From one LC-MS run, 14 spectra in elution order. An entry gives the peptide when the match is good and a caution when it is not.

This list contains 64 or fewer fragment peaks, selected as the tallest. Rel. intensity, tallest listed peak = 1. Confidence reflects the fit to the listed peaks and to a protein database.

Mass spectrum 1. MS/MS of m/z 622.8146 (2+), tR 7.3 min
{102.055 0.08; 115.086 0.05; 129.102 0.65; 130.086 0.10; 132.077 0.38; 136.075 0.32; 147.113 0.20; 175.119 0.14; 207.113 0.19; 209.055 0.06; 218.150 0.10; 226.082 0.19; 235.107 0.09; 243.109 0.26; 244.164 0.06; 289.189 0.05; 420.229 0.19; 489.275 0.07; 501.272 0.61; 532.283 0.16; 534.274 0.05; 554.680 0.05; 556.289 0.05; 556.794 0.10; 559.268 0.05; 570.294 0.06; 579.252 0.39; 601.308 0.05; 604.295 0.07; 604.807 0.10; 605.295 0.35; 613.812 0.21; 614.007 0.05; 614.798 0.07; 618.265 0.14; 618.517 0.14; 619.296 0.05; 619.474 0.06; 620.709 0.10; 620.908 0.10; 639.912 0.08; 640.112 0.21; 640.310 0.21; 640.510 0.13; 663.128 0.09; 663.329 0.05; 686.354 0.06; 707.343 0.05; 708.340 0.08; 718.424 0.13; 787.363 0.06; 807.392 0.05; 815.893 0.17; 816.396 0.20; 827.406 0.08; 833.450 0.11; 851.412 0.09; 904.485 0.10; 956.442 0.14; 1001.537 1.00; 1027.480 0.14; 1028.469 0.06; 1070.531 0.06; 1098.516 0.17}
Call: EINRQGEEAAK
Reliability: 90%
Error: -0.8 ppm
Protein's organism: Akkermansia muciniphila
Order taken from the database: E1-Q5, G6-E7
Ion assignments: 147.11 is y1; 218.15 is y2; 289.19 is y3; 604.30 is y6; 827.41 is b7; 956.44 is b8; 1027.48 is b9; 1098.52 is b10; 129.10 is y1-H2O; 130.09 is y1-NH3; 102.06 is a1; 613.81 is p-H2O(2+)

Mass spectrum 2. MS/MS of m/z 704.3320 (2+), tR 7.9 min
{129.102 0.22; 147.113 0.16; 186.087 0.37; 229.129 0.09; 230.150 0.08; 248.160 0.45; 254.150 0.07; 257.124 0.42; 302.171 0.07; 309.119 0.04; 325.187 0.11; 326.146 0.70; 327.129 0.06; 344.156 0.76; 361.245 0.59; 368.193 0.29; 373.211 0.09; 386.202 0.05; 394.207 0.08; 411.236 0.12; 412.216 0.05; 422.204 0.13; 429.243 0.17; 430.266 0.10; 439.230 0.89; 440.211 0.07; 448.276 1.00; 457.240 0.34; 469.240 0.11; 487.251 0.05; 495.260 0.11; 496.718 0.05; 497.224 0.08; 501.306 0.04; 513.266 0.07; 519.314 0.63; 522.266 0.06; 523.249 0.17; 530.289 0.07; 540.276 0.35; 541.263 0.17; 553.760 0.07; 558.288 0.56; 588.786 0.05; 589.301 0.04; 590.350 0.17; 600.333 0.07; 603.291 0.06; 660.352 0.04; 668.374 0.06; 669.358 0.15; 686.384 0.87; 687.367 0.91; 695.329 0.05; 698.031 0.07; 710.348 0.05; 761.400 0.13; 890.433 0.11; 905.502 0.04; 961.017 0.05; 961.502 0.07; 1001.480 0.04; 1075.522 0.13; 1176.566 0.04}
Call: GSSTGQEGGTHYVK
Reliability: 90%
Error: +4.8 ppm
Protein's organism: Akkermansia muciniphila
Order taken from the database: G1-S3, G5-Q6, G8-V13
Ion assignments: 147.11 is y1; 761.40 is y7; 890.43 is y8; 1075.52 is y10; 1176.57 is y11; 588.79 is y11(2+); 129.10 is y1-H2O; 1001.48 is y9-NH3; 695.33 is p-H2O(2+)

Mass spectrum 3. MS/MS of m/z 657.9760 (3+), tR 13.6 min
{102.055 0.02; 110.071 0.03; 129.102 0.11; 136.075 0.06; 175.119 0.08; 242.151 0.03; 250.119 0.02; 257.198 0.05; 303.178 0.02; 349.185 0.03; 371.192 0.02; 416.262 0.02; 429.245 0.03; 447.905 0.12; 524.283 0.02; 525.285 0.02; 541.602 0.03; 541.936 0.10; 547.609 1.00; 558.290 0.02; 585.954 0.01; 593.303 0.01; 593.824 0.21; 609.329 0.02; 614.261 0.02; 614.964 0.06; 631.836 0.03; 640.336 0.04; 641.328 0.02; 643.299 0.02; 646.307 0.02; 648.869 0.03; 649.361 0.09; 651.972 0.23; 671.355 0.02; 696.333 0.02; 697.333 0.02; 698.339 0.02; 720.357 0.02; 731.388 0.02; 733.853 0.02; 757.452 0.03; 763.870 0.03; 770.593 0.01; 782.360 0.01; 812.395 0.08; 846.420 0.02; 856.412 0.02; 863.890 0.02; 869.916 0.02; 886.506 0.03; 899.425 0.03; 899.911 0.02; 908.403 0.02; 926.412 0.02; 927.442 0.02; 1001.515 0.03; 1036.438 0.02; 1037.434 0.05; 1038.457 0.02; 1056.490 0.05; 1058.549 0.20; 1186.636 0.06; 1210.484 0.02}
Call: ESDPSDRERYQTVYAR
Reliability: 90%
Error: -1.0 ppm
Protein's organism: Akkermansia muciniphila
Order taken from the database: P4-D6, E8-Q11, T12-V13
Ion assignments: 175.12 is y1; 609.33 is y5; 593.30 is y9(2+); 671.36 is y10(2+); 547.61 is y13(3+); 585.95 is y14(3+); 614.96 is y15(3+); 782.36 is b13(2+); 863.89 is b14(2+); 720.36 is y6-NH3; 763.87 is y12-NH3(2+); 812.40 is y13-NH3(2+); 869.92 is y14-NH3(2+); 102.06 is a1; 651.97 is p-H2O(3+); 136.08 is immonium Y

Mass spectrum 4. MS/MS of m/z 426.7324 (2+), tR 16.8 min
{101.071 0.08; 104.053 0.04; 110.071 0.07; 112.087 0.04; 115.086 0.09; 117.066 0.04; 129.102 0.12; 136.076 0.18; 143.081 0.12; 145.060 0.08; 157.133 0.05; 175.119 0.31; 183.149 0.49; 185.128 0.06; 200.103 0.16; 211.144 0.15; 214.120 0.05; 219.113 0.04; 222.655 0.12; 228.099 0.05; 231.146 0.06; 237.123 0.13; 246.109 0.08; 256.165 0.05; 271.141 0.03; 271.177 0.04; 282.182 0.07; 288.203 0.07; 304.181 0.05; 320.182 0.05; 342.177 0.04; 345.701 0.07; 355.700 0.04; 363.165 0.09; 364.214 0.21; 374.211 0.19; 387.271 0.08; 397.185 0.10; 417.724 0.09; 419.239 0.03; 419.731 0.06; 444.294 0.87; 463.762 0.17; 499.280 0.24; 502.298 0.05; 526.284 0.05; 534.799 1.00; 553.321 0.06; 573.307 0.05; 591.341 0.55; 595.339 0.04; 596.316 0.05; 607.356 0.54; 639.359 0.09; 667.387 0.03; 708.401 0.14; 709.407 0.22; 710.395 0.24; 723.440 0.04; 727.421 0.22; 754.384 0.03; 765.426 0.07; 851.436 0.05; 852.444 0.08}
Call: SGTYGVLR
Reliability: 99%
Error: +0.2 ppm
Protein's organism: Akkermansia muciniphila
Order taken from the database: none
Ion assignments: 175.12 is y1; 288.20 is y2; 387.27 is y3; 444.29 is y4; 607.36 is y5; 304.18 is y5(2+); 708.40 is y6; 765.43 is y7; 145.06 is b2; 246.11 is b3; 271.18 is y2-NH3; 345.70 is y6-H2O(2+); 374.21 is y7-H2O(2+); 228.10 is b3-H2O; 117.07 is a2; 417.72 is p-H2O(2+); 112.09 is immonium R-NH3; 136.08 is immonium Y

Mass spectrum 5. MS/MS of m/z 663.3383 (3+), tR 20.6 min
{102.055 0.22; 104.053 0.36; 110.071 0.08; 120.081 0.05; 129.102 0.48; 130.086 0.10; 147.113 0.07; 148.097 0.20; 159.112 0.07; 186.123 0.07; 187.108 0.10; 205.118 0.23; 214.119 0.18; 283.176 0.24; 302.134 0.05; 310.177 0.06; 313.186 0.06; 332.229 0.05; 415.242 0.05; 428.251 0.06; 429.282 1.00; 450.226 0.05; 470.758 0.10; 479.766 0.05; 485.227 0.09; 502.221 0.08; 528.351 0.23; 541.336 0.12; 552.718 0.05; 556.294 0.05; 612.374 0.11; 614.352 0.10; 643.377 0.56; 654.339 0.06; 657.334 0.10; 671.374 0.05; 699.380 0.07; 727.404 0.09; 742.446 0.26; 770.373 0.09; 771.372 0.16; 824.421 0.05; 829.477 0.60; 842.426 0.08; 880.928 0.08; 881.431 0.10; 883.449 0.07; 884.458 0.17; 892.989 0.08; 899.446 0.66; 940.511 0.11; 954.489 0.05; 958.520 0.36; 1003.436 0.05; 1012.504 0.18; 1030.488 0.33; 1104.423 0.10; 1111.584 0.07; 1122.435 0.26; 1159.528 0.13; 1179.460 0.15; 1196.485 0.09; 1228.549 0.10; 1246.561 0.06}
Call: KVAELADDGMESVDVPGKK
Reliability: 99%
Error: -0.1 ppm
Protein's organism: Akkermansia muciniphila
Order taken from the database: K1-V2, A3-E4, G17-K18
Ion assignments: 147.11 is y1; 332.23 is y3; 429.28 is y4; 528.35 is y5; 643.38 is y6; 742.45 is y7; 829.48 is y8; 415.24 is y8(2+); 958.52 is y9; 479.77 is y9(2+); 880.93 is y17(2+); 428.25 is b4; 541.34 is b5; 612.37 is b6; 727.40 is b7; 842.43 is b8; 899.45 is b9; 450.23 is b9(2+); 1030.49 is b10; 1159.53 is b11; 1246.56 is b12; 129.10 is y1-H2O; 130.09 is y1-NH3; 313.19 is y6-H2O(2+); 940.51 is y9-H2O; 470.76 is y9-H2O(2+); 824.42 is b8-H2O; 881.43 is b9-H2O; 1228.55 is b12-H2O; 657.33 is p-H2O(3+); 159.11 is int(SV-CO); 186.12 is int(GK); 187.11 is int(SV); 283.18 is int(PGK); 302.13 is int(SVD); 102.06 is immonium E; 104.05 is immonium M

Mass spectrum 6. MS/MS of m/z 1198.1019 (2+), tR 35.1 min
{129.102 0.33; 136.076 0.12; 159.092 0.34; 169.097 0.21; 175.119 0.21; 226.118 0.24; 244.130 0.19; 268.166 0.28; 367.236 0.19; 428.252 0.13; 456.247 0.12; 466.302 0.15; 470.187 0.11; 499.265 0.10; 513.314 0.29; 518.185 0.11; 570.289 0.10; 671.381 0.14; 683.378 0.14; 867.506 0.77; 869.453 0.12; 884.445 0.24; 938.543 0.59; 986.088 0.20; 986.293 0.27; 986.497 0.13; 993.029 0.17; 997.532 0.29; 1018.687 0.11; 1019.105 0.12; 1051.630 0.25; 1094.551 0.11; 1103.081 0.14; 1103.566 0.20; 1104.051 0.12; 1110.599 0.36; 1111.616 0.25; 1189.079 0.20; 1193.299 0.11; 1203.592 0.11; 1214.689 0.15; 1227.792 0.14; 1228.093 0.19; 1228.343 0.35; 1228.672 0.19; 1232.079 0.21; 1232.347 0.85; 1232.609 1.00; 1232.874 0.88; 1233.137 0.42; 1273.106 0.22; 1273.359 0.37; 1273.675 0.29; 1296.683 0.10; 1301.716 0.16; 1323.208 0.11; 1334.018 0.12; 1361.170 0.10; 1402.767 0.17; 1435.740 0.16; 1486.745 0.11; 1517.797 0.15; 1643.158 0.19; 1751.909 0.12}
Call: SSPIASTSFDTSYIAPVSAPAGLR
Reliability: 90%
Error: -7.3 ppm
Protein's organism: Akkermansia muciniphila
Order taken from the database: S1-A5, S6-T7, S8-F9, P16-V17, S18-A19, P20-L23
Ion assignments: 175.12 is y1; 513.31 is y5; 671.38 is y7; 867.51 is y9; 938.54 is y10; 1051.63 is y11; 1214.69 is y12; 1301.72 is y13; 1402.77 is y14; 1517.80 is y15; 1751.91 is y17; 456.25 is b5; 244.13 is a3; 428.25 is a5; 226.12 is int(PAG); 268.17 is int(APV); 136.08 is immonium Y

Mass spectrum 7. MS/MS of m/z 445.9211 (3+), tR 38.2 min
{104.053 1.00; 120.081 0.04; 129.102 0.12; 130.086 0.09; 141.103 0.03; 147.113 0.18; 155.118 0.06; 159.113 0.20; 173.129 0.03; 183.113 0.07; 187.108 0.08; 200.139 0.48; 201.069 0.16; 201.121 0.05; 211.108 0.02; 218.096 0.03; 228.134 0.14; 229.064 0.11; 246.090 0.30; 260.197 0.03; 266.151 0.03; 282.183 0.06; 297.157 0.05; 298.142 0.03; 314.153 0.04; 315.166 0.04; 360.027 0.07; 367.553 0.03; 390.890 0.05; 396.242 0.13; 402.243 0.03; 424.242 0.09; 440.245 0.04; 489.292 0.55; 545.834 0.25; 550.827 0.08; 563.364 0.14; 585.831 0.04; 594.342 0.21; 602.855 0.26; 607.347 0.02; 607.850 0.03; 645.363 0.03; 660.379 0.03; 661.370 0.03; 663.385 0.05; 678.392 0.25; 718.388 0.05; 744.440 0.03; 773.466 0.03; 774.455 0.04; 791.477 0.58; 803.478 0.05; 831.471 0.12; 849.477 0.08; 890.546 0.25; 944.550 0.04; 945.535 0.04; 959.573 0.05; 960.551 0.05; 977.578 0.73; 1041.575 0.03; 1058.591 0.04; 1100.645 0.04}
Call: MNISVLDRFLK
Reliability: 99%
Error: +2.6 ppm
Protein's organism: Akkermansia muciniphila
Order taken from the database: R8-F9
Ion assignments: 147.11 is y1; 260.20 is y2; 563.36 is y4; 282.18 is y4(2+); 678.39 is y5; 791.48 is y6; 396.24 is y6(2+); 890.55 is y7; 977.58 is y8; 489.29 is y8(2+); 545.83 is y9(2+); 602.86 is y10(2+); 246.09 is b2; 129.10 is y1-H2O; 130.09 is y1-NH3; 660.38 is y5-H2O; 661.37 is y5-NH3; 773.47 is y6-H2O; 774.46 is y6-NH3; 959.57 is y8-H2O; 960.55 is y8-NH3; 594.34 is y10-NH3(2+); 229.06 is b2-NH3; 218.10 is a2; 440.25 is p-NH3(3+); 159.11 is int(SV-CO); 187.11 is int(SV); 200.14 is int(NI-CO); 228.13 is int(NI); 297.16 is int(NIS-H2O); 315.17 is int(NIS); 104.05 is immonium M; 120.08 is immonium F

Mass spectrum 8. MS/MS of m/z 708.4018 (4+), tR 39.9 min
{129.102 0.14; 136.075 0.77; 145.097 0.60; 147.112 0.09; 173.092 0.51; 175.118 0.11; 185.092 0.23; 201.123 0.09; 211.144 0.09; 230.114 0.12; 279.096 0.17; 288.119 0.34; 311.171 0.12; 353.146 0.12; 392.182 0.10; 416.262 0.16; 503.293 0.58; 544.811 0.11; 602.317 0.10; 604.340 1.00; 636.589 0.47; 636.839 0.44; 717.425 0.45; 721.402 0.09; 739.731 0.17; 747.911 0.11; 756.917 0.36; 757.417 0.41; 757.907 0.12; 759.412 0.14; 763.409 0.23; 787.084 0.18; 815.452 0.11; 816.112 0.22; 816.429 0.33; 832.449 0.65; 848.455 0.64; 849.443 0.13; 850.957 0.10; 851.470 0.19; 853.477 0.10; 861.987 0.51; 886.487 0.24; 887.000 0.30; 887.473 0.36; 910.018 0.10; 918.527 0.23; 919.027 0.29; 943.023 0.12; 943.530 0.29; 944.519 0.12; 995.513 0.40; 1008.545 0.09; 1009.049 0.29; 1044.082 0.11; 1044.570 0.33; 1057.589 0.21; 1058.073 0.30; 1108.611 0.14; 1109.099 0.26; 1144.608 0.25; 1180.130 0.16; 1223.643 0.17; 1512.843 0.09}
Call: AGTVTEEKKPVTTVAPLLYDLTSLQR
Reliability: 90%
Error: +10.3 ppm
Protein's organism: Akkermansia muciniphila
Order taken from the database: A1-T3, V4-K9, P10-V14, P16-L17, L24-Q25
Ion assignments: 175.12 is y1; 416.26 is y3; 503.29 is y4; 604.34 is y5; 717.43 is y6; 832.45 is y7; 995.51 is y8; 1108.61 is y9; 230.11 is b3; 944.52 is b9; 721.40 is b14(2+); 1512.84 is b15; 756.92 is b15(2+); 861.99 is b17(2+); 918.53 is b18(2+); 1057.59 is b20(2+); 886.49 is y16-H2O(2+); 887.00 is y16-NH3(2+); 311.17 is b4-H2O; 1223.64 is b12-H2O; 747.91 is b15-H2O(2+); 853.48 is b17-NH3(2+); 910.02 is b18-NH3(2+); 201.12 is int(TV); 211.14 is int(PL); 279.10 is int(YD); 392.18 is int(LYD); 602.32 is int(PLLYD); 136.08 is immonium Y; 757.42 is b15(2+) iso1; 919.03 is b18(2+) iso1

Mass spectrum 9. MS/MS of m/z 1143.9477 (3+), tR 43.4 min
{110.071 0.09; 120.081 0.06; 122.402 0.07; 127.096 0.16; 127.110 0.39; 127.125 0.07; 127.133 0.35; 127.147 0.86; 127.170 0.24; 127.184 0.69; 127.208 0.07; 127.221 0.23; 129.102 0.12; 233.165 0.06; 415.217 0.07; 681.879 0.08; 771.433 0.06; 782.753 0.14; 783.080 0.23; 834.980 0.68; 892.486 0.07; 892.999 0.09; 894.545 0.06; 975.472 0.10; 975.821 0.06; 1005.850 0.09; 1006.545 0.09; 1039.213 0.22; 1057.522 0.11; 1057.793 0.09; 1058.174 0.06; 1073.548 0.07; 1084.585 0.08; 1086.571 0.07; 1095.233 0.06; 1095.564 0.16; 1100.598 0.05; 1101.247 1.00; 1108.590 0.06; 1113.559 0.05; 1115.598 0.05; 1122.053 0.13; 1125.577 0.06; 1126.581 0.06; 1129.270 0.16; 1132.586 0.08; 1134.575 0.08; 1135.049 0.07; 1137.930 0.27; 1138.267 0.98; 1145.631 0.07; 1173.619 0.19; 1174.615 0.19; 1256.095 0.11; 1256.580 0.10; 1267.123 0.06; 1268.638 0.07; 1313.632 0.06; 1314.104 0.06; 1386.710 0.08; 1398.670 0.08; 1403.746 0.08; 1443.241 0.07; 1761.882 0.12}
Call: TLAEILSGAIDRNYEDSVVFGREGLVGPRPAK
Reliability: 60%
Runners-up: none of these (prob. 40%)
Ion assignments: 894.55 is y9; 834.98 is y16(2+); 892.49 is y17(2+); 1095.56 is y20(2+); 1173.62 is y21(2+); 415.22 is b4; 1084.59 is b11; 1761.88 is b16; 1268.64 is b23(2+); 129.10 is y1-H2O; 1086.57 is y20-H2O(2+); 1386.71 is y26-NH3(2+); 1443.24 is y27-NH3(2+); 1137.93 is p-H2O(3+); 1138.27 is p-NH3(3+); 120.08 is immonium F

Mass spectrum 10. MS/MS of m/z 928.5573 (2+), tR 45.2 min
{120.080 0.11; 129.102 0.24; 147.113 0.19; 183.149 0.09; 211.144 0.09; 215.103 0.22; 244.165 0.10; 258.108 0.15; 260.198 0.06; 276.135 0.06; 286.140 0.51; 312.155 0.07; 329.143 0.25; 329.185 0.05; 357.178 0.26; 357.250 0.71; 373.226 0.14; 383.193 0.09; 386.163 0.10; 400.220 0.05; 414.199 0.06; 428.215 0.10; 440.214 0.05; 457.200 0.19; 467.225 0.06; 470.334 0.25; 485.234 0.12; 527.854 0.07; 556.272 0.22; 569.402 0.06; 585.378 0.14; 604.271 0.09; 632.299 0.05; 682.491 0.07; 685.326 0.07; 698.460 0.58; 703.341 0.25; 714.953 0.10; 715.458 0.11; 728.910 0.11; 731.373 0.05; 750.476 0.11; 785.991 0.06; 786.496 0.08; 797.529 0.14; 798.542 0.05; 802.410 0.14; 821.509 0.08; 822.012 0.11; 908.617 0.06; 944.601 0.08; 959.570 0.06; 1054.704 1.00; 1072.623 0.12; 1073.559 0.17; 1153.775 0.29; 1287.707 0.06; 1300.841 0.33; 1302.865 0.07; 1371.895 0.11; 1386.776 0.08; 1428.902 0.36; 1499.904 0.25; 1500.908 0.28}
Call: VDAAAGAFVPFKLVLPLK
Reliability: 99%
Error: +1.6 ppm
Protein's organism: Akkermansia muciniphila
Order taken from the database: V1-D2, P10-K12
Ion assignments: 147.11 is y1; 260.20 is y2; 357.25 is y3; 470.33 is y4; 569.40 is y5; 682.49 is y6; 1054.70 is y9; 527.85 is y9(2+); 1153.78 is y10; 1300.84 is y11; 1428.90 is y13; 714.95 is y13(2+); 750.48 is y14(2+); 785.99 is y15(2+); 821.51 is y16(2+); 215.10 is b2; 286.14 is b3; 357.18 is b4; 428.22 is b5; 485.23 is b6; 556.27 is b7; 703.34 is b8; 802.41 is b9; 1287.71 is b13; 1386.78 is b14; 129.10 is y1-H2O; 467.23 is b6-H2O; 685.33 is b8-H2O; 329.19 is a4; 400.22 is a5; 183.15 is int(LP-CO); 211.14 is int(LP); 258.11 is int(DAA); 276.14 is int(GAF); 329.14 is int(DAAA); 373.23 is int(PFK); 585.38 is int(PFKLV); 698.46 is int(PFKLVL); 120.08 is immonium F; 715.46 is y13(2+) iso1; 786.50 is y15(2+) iso1; 822.01 is y16(2+) iso1

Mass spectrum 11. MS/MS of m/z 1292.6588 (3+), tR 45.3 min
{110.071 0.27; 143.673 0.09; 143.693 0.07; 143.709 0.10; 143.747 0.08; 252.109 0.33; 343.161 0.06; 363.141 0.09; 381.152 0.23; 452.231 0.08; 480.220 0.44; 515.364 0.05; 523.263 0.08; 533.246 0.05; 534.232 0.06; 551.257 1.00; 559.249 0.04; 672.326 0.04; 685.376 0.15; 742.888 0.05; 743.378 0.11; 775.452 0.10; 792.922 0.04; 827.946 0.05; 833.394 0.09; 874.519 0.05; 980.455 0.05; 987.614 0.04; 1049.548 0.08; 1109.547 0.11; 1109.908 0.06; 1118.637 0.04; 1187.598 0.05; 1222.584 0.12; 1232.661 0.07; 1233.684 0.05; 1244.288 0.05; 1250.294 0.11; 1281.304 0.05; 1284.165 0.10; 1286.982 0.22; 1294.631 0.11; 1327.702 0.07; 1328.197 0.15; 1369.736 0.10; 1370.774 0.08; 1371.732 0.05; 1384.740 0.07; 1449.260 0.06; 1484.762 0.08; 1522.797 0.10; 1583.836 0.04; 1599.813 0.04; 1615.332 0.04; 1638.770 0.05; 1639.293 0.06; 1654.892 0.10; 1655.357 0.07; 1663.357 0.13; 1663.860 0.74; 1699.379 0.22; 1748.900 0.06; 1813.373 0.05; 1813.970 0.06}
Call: HNEVAPGQFEIAPIFESQNLAVDHNMLVMEVLRK
Reliability: 99%
Error: +1.2 ppm
Protein's organism: Akkermansia muciniphila
Order taken from the database: H1-N2, P6-Q8, E10-I11, A12-L20, M29-E30, V31-K34
Ion assignments: 515.36 is y4; 775.45 is y6; 874.52 is y7; 987.61 is y8; 1118.64 is y9; 1232.66 is y10; 1369.74 is y11; 685.38 is y11(2+); 1484.76 is y12; 742.89 is y12(2+); 1583.84 is y13; 1654.89 is y14; 827.95 is y14(2+); 1327.70 is y23(2+); 1663.36 is y29(2+); 252.11 is b2; 381.15 is b3; 480.22 is b4; 551.26 is b5; 833.39 is b8; 980.46 is b9; 1222.58 is b11; 363.14 is b3-H2O; 533.25 is b5-H2O; 534.23 is b5-NH3; 743.38 is b14-H2O(2+); 1187.60 is b22-H2O(2+); 523.26 is a5; 1286.98 is p-NH3(3+); 343.16 is int(NEV); 559.25 is int(PGQFE); 110.07 is immonium H; 1328.20 is y23(2+) iso1

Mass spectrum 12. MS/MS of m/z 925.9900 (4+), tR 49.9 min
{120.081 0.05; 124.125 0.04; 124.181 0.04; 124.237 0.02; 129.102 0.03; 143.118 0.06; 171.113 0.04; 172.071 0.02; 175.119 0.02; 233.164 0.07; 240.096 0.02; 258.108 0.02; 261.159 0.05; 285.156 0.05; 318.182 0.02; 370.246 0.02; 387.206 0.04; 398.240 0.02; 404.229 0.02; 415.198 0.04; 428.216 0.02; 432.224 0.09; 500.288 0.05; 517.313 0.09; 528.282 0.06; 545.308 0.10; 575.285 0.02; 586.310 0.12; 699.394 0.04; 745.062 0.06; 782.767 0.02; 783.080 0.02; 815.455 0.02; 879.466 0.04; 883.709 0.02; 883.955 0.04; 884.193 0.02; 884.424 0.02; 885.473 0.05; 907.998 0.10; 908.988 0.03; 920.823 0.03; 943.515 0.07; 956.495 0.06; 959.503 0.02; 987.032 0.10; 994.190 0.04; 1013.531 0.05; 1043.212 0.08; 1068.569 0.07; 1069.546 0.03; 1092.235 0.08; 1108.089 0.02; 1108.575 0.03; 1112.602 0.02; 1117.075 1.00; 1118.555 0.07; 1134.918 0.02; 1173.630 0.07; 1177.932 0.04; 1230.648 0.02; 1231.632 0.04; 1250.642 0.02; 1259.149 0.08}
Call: AVEQFFISMDKLRPQALEEIDKVQWLPAWGR
Reliability: 90%
Error: +2.0 ppm
Protein's organism: Akkermansia muciniphila
Order taken from the database: A1-V2, E3-Q4, F6-R13, P14-E19, I20-K22, P27-G30
Ion assignments: 175.12 is y1; 586.31 is y5; 699.39 is y6; 885.47 is y7; 1013.53 is y8; 1112.60 is y9; 1068.57 is y18(2+); 171.11 is b2; 428.22 is b4; 575.29 is b5; 1117.08 is b19(2+); 143.12 is a2; 233.16 is int(FI-CO); 240.10 is int(EQ-H2O); 258.11 is int(EQ); 261.16 is int(FI); 120.08 is immonium F

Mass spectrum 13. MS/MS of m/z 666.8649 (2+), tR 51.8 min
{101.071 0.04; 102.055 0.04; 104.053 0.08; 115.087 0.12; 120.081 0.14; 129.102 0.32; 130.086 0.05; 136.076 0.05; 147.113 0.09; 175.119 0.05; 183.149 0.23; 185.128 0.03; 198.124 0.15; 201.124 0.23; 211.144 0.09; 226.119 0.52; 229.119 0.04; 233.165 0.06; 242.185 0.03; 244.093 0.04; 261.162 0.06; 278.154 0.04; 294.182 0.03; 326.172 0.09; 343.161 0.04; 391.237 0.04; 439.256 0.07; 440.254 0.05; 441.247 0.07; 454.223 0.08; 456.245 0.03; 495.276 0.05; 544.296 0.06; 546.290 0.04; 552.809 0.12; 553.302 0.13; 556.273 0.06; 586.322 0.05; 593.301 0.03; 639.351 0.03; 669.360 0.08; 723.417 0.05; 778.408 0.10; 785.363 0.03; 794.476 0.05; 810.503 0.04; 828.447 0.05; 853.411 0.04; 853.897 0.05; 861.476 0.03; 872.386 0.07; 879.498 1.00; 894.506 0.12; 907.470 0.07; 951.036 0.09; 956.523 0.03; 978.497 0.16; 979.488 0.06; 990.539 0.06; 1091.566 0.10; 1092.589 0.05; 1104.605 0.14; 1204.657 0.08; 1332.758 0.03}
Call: DLPQPILDFFK
Reliability: 99%
Error: +2.0 ppm
Protein's organism: Akkermansia muciniphila
Order taken from the database: D1-L2, P5-I6
Ion assignments: 147.11 is y1; 294.18 is y2; 441.25 is y3; 556.27 is y4; 669.36 is y5; 879.50 is y7; 440.25 is y7(2+); 1104.61 is y9; 552.81 is y9(2+); 229.12 is b2; 326.17 is b3; 454.22 is b4; 129.10 is y1-H2O; 130.09 is y1-NH3; 861.48 is y7-H2O; 990.54 is y8-NH3; 495.28 is y8-H2O(2+); 544.30 is y9-NH3(2+); 201.12 is a2; 183.15 is int(LP-CO); 198.12 is int(PQ-CO); 211.14 is int(LP); 226.12 is int(PQ); 439.26 is int(PILD); 586.32 is int(PILDF); 101.07 is immonium Q; 120.08 is immonium F

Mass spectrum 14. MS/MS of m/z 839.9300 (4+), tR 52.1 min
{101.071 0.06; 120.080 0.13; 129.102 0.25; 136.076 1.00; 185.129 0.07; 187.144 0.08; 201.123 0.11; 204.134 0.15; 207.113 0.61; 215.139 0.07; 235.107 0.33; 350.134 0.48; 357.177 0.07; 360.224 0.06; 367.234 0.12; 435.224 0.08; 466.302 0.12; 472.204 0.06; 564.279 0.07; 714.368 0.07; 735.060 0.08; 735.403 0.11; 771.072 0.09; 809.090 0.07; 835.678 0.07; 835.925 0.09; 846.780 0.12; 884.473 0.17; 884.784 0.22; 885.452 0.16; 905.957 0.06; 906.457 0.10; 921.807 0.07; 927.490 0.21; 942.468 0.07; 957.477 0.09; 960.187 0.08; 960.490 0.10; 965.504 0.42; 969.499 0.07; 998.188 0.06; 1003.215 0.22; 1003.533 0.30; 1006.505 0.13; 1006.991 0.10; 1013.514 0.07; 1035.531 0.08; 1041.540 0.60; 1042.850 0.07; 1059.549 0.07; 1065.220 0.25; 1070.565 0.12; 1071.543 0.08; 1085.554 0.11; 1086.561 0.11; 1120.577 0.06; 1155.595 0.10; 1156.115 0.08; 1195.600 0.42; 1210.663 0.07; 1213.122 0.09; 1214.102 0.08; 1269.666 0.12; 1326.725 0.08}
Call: YADLNELLDAVKKDNGGRLADFVFQCTGVGK
Reliability: 99%
Error: +1.1 ppm
Protein's organism: Akkermansia muciniphila
Order taken from the database: A10-V11, D14-D21, F22-Q25, C26-T27, G28-V29, G30-K31
Ion assignments: 204.13 is y2; 360.22 is y4; 564.28 is y6; 1085.55 is y10; 942.47 is y18(2+); 1006.51 is y19(2+); 1070.57 is y20(2+); 1155.60 is y22(2+); 1213.12 is y23(2+); 809.09 is y23(3+); 1269.67 is y24(2+); 846.78 is y24(3+); 884.47 is y25(3+); 927.49 is y26(3+); 965.50 is y27(3+); 1041.54 is y29(3+); 1065.22 is y30(3+); 235.11 is b2; 350.13 is b3; 129.10 is y1-H2O; 207.11 is a2; 835.68 is p-NH3(4+); 185.13 is int(LA); 357.18 is int(LNE); 472.20 is int(DLNE); 101.07 is immonium Q; 120.08 is immonium F; 136.08 is immonium Y; 835.93 is p-NH3(4+) iso1; 1086.56 is y10 iso1

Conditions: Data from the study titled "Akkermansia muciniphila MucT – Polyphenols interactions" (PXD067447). The origin of the sample is Akkermansia muciniphila ATCC BAA-835. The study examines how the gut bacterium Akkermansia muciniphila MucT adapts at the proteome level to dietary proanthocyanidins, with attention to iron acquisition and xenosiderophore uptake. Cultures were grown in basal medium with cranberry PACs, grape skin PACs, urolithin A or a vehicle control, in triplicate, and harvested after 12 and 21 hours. Sample details: strain: MucT (ATCC BAA-835); material: cells; medium: basal medium; treatment: vehicle control; time: 21 h. The proteins underwent trypsin digestion. Fragmentation was carried out by HCD, with Orbitrap Exploris 480 as the instrument.